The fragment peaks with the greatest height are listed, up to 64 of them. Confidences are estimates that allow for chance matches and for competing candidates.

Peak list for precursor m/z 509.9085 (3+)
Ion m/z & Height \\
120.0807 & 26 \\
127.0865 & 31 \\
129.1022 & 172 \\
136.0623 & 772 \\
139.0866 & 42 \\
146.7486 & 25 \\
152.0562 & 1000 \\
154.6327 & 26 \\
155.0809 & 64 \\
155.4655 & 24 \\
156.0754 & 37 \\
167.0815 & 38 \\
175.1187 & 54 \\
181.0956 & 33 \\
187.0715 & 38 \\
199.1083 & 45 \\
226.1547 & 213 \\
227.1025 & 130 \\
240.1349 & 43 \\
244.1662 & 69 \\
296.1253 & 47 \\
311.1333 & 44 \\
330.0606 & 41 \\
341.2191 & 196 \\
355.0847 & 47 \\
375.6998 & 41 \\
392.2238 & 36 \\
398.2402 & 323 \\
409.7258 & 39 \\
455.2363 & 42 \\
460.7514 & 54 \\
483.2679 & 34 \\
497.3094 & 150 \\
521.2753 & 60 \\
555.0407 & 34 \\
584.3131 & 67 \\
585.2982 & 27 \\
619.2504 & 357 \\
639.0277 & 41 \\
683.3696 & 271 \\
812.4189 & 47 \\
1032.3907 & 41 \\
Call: KPS(ph)PEPEGEVGPPK (99%)
Mods: phosphorylation on S3
Bond coverage: 8 of 13
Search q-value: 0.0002
From protein: Interferon regulatory factor 2-binding protein 2 (IRF2BP2, Q7Z5L9)
Protein's organism: Homo sapiens
Precursor neutral mass: 1526.704 Da
Annotation:
  619.25 b5
  398.24 y4
  683.37 y7
  226.15 b2
  341.22 y3
  129.10 y1-H2O
  497.31 y5
  244.17 y2
  521.28 b5-H3PO4
  812.42 y8
  455.24 y9^2

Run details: The specimen is from Homo sapiens. Experimental condition: strain: Nalm-6; material: leukaemia cells isolated from co-culture; health: acute lymphoblastic leukaemia; medium: RPMI 1640 with 10% FBS; extract: phosphopeptides (TiO2 enrichment). For digestion, trypsin was used. Which instrument? Q Exactive.